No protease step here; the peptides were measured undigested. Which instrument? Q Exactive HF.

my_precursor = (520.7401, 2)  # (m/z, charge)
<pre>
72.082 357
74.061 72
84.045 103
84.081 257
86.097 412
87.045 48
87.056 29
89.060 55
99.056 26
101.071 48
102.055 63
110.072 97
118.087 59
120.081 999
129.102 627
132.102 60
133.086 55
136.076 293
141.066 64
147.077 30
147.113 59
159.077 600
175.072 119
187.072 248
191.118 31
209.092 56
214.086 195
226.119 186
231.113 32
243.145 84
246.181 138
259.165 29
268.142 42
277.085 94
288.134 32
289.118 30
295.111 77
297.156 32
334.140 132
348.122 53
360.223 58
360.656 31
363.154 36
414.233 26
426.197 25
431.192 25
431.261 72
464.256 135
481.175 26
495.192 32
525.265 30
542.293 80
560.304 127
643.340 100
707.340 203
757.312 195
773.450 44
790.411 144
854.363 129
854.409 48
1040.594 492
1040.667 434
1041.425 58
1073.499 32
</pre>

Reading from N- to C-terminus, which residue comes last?
It is valine (V).

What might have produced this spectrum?
DAFM[Oxidation]EANKV (almost certain, 99%)

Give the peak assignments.
imm(F) 120.08
a2 159.08
imm(V) 72.08
imm(K-NH3) 84.08
b2 187.07
y6 707.34
y7-CH4SO 790.41
y2 246.18
b3 334.14
y5 560.30
imm(E-H2O) 84.05
y6-CH4SO 643.34
y5-H2O 542.29
y4 431.26
imm(E) 102.06
y1 118.09
y3 360.22
int(M[Oxidation]EA) 348.12
y7 854.41
int(AFM[Oxidation]E) 495.19
imm(N) 87.06
y4-NH3 414.23
b4 481.18

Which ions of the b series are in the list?
b2, b3 and b4.